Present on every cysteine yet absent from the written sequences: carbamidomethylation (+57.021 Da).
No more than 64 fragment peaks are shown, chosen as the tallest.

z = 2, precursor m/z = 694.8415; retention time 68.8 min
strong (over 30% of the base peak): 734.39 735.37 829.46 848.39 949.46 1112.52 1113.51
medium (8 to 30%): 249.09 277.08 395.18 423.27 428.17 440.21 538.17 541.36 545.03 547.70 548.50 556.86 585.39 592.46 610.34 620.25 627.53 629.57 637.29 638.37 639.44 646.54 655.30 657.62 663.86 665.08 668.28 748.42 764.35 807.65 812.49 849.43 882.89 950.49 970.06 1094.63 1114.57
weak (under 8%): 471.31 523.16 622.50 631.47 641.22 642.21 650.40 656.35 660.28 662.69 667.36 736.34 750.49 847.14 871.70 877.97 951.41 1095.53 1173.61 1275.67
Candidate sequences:
- IYYTNPVDFEK, 0.99
PTMs: none | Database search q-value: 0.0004 | Protein: Lipoprotein (mhp170, Q601N2) | Location: 205-215 | Organism: Mesomycoplasma hyopneumoniae | Measured neutral mass: 1387.668 Da
Explained peaks:
423.27,y3 +FEK
538.17,y4 +D
637.29,y5 +V
734.39,y6 +P
848.39,y7 +N
949.46,y8 +T
1112.52,y9 +Y
556.86,y9 2+
1275.67,y10 +Y
277.08,b2 +IY
440.21,b3 +Y
541.36,b4 +T
655.30,b5 +N
620.25,y5-NH3
523.16,b4-H2O
249.09,a2
638.37,y10 2+ or b5-NH3
656.35,b5 13C
735.37,y6 13C
849.43,y7 13C
950.49,y8 13C

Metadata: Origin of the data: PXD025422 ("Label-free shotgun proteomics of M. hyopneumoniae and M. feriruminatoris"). Species listed for the study: Mesomycoplasma hyopneumoniae 232 and Mycoplasma feriruminatoris. Experimental condition: strain: 232; material: cells; medium: Hayflick medium without glucose with 0.5% sodium pyruvate; time: 48 h growth. Protease used: trypsin. Acquisition details: instrument LTQ Orbitrap Velos, fragmentation CID. Fragment masses are of low resolution, good to about 0.5 m/z.